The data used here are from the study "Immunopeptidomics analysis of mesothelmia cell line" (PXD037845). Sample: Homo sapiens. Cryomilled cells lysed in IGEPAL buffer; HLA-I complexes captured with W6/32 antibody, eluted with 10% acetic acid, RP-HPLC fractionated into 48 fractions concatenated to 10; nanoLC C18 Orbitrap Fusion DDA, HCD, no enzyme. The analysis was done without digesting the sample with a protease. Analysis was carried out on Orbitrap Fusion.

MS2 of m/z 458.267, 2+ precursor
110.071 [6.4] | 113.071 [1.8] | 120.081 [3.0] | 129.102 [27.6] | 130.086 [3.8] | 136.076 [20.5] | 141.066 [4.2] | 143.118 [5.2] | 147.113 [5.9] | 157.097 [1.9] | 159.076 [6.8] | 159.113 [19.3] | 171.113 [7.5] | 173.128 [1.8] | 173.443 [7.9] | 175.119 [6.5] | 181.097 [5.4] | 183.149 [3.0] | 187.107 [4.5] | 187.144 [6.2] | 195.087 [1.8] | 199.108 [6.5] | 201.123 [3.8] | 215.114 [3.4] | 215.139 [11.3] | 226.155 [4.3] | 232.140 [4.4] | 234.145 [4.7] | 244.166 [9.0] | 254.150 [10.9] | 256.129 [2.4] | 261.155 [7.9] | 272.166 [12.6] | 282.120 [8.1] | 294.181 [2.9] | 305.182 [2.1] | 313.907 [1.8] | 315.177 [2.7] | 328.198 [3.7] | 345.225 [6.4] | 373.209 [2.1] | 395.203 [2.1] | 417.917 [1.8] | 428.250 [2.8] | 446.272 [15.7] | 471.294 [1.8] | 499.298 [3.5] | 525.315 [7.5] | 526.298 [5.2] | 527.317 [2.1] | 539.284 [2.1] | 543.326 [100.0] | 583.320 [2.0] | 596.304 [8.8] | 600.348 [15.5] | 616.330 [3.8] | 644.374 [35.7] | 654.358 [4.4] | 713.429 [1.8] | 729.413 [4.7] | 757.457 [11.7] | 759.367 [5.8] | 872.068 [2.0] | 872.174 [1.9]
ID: GTITPTIGR
Chance of being right: 0.99
Formula: C39H70N12O13
Share of listed intensity explained: 57%
Source protein: Teneurin-2 (TENM2, Q9NT68)
Residues: 1797-1805
Measured neutral mass: 914.519 Da
Fragment assignments:
mz,ion
543.326,y5
644.374,y6
446.272,y4
272.166,y5 2+
757.457,y7
215.139,int TI
254.150,b3-H2O
244.166,a3
171.113,int IG
525.315,y5-H2O
159.076,b2
175.119,y1
199.108,int TP
345.225,y3
187.144,int TI-CO
181.097,int TP-H2O
526.298,y5-NH3
143.118,int IG-CO
232.140,y2
141.066,b2-H2O
328.198,y3-NH3
215.114,y2-NH3
373.209,b4
Another precursor seems to contribute: GVYGSFASK, 2+, precursor 458.23. Ions: y1 147.113, b2 157.097, y2 234.145, y3 305.182, y5 539.284, y6 596.304, y7 759.367